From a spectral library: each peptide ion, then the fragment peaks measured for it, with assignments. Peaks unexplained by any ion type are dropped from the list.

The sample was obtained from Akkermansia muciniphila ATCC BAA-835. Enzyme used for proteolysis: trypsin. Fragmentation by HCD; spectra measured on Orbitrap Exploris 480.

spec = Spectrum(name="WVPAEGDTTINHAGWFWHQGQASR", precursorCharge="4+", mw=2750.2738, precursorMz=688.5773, MZ=[110.071, 120.081, 159.092, 245.128, 258.160, 286.155, 298.140, 518.268, 617.289, 617.540, 646.328, 680.316, 715.837, 723.672, 766.687, 783.387, 784.373, 790.373, 822.722, 841.395, 969.461, 1085.009, 1149.534, 1185.044], abundance=[350, 126, 249, 174, 999, 230, 171, 247, 537, 538, 329, 148, 170, 149, 238, 275, 284, 306, 592, 178, 189, 224, 214, 189], annotation=["immonium H", "immonium F", "immonium W", "y2-NH3", "a2", "b2", "internal PAE", "y5", "y22(4+)", "y22(4+)+i", "y6", "y11(2+)", "y12(2+)", "y19(3+)", "y20(3+)", "y7", "y13(2+)", "y21(3+)", "y22(3+)", "y14(2+)", "y8", "y19(2+)", "y20(2+)", "y21(2+)"])
Est. probability: 0.99

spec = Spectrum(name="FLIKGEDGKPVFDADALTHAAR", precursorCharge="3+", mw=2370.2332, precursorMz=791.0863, MZ=[120.081, 169.133, 175.119, 186.124, 197.128, 233.165, 242.186, 246.157, 261.160, 317.193, 374.244, 430.194, 454.252, 459.224, 555.303, 594.293, 666.675, 668.384, 688.407, 692.356, 704.368, 723.881, 724.386, 739.420, 784.913, 785.416, 803.431, 816.922, 842.427, 854.448, 925.486, 935.460, 988.547, 999.507, 1040.511, 1056.051, 1187.582, 1383.703], abundance=[337, 256, 191, 142, 179, 685, 275, 153, 999, 103, 115, 111, 226, 113, 407, 150, 315, 269, 95, 592, 262, 111, 137, 462, 188, 398, 264, 117, 102, 378, 544, 815, 356, 645, 554, 260, 655, 701], annotation=["immonium F", "internal PV-CO", "y1", "internal KG", "internal PV", "a2", "internal IK", "y2", "b2", "y3", "b3", "internal KGED", "y4", "internal PVFD", "y5", "y11(2+)", "y19(3+)", "y6", "b6", "y13(2+)", "y20(3+)", "b13(2+)", "b13(2+)+i", "y7", "y15(2+)", "precursor-NH3(3+)", "b7", "b15(2+)", "y16(2+)", "y8", "y9", "y18(2+)", "b9", "y19(2+)", "y10", "y20(2+)", "y11", "y13"])
Est. probability: 0.99